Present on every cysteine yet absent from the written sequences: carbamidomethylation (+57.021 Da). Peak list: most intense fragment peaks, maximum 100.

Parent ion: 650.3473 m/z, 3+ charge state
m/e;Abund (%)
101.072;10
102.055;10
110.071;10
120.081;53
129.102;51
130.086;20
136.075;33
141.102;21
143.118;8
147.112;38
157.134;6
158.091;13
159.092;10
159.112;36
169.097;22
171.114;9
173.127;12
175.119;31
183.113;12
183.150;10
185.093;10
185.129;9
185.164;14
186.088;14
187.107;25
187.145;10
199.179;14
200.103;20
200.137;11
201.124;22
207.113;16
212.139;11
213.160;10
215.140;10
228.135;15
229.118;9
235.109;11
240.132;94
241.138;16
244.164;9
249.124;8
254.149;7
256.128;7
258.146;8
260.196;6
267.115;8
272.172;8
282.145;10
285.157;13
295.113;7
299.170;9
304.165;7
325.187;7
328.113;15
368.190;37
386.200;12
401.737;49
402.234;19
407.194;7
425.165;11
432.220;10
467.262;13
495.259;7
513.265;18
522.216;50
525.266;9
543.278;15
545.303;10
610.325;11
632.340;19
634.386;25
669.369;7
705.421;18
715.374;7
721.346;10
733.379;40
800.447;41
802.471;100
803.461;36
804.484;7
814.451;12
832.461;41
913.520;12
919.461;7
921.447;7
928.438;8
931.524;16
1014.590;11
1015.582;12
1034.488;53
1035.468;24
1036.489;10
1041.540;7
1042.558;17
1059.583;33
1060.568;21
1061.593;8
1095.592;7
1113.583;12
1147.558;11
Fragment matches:
- y1 +K, 147.112
- y2 +I, 260.196
- y3^2+ +L, 187.145
- y6 +SSS, 634.386
- y7 +A, 705.421
- y8 +P, 802.471
- y8^2+, 401.737
- b5, 513.265
- b6 +P, 610.325
- b9 +PPD, 919.461
- b10 +D, 1034.488
- b11 +I, 1147.558
- y1-H2O, 129.102
- y1-NH3, 130.086
- b5-H2O, 495.259
- a2, 183.150
- int PAS, 256.128
- int SPP, 282.145
- int PDD, 328.113
- int PPPD, 407.194
- int PASSSL, 543.278
- imm. Q, 101.072
Rank 1: LPSQSPPPDDIPASSSLIK (fairly confident, 95%); or LSPQSPPPDDIPASSSLIK (doubtful, 5%)
The peaks leave doubt about the order of one residue pair.
Modifications: none
Formula: C86H141N21O30
Precursor error: +2.4 ppm
Share of listed intensity explained: 28%
Cleavages seen: 10 of 18
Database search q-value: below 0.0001
Residues whose order the peaks leave open: L1-S5, P7-D9

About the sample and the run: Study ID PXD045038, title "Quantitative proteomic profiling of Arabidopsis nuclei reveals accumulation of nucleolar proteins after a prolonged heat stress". Biological source: Arabidopsis thaliana. Sample conditions: strain: Col-0; material: seedling nuclei; time: 15-day-old seedlings; medium: MS medium with 1% sucrose; extract: nuclear protein extract. Protease: trypsin. Recorded on Q Exactive Plus.